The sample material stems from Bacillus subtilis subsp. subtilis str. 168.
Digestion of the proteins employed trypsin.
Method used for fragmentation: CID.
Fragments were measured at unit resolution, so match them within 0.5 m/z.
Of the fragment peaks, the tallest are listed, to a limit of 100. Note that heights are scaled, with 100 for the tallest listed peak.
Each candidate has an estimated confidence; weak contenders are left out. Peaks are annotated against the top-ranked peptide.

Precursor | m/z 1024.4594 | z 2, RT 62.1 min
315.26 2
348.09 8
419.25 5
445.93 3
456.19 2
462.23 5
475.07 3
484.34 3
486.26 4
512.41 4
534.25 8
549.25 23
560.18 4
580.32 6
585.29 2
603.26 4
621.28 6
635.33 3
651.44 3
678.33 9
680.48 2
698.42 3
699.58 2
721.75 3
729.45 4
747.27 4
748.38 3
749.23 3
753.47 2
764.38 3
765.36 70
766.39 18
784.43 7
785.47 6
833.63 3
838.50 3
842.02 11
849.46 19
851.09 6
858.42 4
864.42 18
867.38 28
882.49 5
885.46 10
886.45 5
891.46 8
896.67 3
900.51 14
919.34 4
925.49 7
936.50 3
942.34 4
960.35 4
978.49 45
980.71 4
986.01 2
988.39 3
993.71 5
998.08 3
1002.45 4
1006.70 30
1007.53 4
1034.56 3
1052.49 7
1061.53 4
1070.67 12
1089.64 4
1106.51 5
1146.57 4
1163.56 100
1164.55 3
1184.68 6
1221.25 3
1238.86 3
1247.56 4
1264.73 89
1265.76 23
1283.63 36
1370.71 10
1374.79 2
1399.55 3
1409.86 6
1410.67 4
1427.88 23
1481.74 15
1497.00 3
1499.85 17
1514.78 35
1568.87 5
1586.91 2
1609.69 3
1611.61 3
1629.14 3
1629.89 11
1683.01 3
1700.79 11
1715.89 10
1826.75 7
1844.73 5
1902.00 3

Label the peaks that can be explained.
y(3)-H2O 315.26
b(3) 348.09
b(4) 419.25
y(4) 462.23
b(5) 534.25
y(5) 549.25
b(6)-H2O 603.26
b(6) 621.28
y(6) 678.33
y(7) 765.36
b(7) 784.43
y(16)-H2O²⁺ 842.02
y(16)²⁺ 851.09
y(8) 864.42
b(8)-H2O 867.38
b(8) 885.46
b(8) M+1 886.45
y(17)-H2O²⁺ 891.46
y(17)²⁺ 900.51
b(9) 942.34
y(9) 978.49
b(10)-H2O 1052.49
b(10) 1070.67
y(10) 1106.51
y(11)-NH3 1146.57
y(11) 1163.56
y(11) M+1 1164.55
b(11) 1184.68
y(12)-NH3 1247.56
y(12) 1264.73
y(12) M+1 1265.76
b(12) 1283.63
b(13) 1370.71
y(13) 1427.88
b(14)-H2O 1481.74
b(14) 1499.85
y(14) 1514.78
b(15) 1586.91
y(15) 1629.89
y(16) 1700.79
b(16) 1715.89
b(17)-H2O 1826.75
b(17) 1844.73
b(18) 1902.00

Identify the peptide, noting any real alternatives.
- TFVADSYTGQNVSESEEGK - 99%

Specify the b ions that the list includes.
b3, b4, b5, b6, b7, b8, b9, b10, b11, b12, b13, b14, b15, b16, b17 and b18.

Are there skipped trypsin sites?
No missed cleavages.

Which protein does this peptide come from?
Uncharacterized Nudix hydrolase YvcI (yvcI, O06972), residues 85 to 103.